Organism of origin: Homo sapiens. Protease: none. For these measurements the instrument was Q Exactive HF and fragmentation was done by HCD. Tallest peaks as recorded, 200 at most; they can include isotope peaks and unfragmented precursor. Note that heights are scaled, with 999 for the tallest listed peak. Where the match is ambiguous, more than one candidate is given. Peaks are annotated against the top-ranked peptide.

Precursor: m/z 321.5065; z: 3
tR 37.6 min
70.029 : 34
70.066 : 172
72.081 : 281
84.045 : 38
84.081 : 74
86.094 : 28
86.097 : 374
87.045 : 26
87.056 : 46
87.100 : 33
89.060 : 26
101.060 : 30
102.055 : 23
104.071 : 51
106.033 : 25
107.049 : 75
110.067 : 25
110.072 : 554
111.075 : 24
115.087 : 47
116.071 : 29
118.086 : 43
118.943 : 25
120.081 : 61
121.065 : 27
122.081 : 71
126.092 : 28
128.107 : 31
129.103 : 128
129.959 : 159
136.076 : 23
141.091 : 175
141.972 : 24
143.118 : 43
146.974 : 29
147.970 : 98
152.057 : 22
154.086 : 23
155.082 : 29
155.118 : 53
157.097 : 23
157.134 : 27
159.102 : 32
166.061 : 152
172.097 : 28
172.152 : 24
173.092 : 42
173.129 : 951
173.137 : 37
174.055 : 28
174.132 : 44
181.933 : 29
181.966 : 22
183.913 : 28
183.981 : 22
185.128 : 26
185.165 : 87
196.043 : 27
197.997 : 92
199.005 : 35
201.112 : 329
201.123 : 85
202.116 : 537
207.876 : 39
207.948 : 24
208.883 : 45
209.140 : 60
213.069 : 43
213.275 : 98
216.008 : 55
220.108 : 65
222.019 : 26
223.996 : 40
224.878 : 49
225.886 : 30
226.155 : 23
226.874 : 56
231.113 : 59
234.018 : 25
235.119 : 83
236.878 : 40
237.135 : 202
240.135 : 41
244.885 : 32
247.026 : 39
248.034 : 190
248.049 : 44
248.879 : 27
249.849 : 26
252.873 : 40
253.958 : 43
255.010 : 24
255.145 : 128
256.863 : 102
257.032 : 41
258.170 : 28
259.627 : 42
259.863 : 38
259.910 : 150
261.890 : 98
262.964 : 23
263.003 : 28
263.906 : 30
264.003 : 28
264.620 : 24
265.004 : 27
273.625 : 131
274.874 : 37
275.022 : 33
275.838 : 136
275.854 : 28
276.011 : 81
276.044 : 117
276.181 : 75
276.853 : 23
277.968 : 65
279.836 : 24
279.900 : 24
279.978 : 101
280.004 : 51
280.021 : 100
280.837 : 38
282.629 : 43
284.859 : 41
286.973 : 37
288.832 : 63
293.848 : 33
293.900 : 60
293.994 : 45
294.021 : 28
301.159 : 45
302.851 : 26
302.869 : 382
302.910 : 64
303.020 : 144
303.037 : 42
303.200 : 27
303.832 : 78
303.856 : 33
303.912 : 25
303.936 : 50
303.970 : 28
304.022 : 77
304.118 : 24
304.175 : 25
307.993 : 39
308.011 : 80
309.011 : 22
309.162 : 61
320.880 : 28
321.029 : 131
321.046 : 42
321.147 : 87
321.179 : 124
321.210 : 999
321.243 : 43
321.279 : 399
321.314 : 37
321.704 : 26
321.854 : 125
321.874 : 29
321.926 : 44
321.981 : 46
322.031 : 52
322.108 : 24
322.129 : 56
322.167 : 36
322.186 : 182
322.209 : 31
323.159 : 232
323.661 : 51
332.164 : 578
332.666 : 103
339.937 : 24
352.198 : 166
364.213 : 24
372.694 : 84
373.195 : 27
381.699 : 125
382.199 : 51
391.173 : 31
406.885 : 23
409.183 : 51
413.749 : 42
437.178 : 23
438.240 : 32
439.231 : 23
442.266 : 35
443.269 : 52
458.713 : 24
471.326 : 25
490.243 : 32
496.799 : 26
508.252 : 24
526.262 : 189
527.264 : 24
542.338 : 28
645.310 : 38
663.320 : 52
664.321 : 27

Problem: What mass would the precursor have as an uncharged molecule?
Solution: The value is 961.498 Da, the product of (m/z − 1.00728) and 3.

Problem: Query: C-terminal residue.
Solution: Valine, V.

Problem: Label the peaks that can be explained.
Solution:
ion	m/z
y1	118.086
y2	255.145
y3	352.198
y4	439.231
y5	526.262
y6	663.320
y6++	332.164
y7++	381.699
y8++	438.240
b2	201.123
y2-H2O	237.135
y5-H2O	508.252
y6-H2O	645.310
y6-H2O++	323.159
y7-H2O++	372.694
a2	173.129
int HSSP	409.183
imm P	70.066
imm V	72.081
imm L/I	86.097
imm H	110.072
imm L/I isotope	87.100
imm H isotope	111.075
a2 isotope	174.132
y6-H2O++ isotope	323.661
y6++ isotope	332.666
y7-H2O++ isotope	373.195
y7++ isotope	382.199
y5 isotope	527.264
y6 isotope	664.321

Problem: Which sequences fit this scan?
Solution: SLVHSSPHV
Certainty: confident, 99%

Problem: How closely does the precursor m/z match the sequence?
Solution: The m/z calculates to 321.5067, so the error is -0.5 ppm.

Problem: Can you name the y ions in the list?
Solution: y1, y2, y3, y4, y5, y6, y7 and y8.

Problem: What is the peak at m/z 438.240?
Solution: m/z 438.240 corresponds to y8++, i.e. the last 8 residues (LVHSSPHV), charge 2+.